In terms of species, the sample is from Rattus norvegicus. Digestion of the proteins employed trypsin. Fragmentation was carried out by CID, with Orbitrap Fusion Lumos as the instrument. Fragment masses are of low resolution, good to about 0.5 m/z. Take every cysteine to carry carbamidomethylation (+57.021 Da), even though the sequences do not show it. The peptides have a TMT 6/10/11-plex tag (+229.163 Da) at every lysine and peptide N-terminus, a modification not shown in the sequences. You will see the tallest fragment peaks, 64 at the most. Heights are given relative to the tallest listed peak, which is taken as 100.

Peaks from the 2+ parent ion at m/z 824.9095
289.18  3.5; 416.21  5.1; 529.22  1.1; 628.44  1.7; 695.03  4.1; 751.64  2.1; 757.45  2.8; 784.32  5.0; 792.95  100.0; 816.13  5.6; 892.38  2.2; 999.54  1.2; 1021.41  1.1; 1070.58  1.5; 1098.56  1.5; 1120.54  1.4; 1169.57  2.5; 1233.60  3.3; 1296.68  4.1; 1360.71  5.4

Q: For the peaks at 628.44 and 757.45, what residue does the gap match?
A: For a gap of 129.01, the match is glutamate (E), with residue mass 129.04.

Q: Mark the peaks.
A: 289.18 [y2 +NR], 892.38 [y7], 1021.41 [y8 +E], 1120.54 [y9 +V], 1233.60 [y10 +I], 416.21 [b2 +AD], 628.44 [b4 +IV], 757.45 [b5 +E], 999.54 [b7 +NQ], 1098.56 [b8 +V], 1360.71 [b10 +M[+15.9949]D], 816.13 [prec-H2O++]

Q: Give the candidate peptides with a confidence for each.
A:
* ADIVENQVM[+15.9949]DNR - 0.99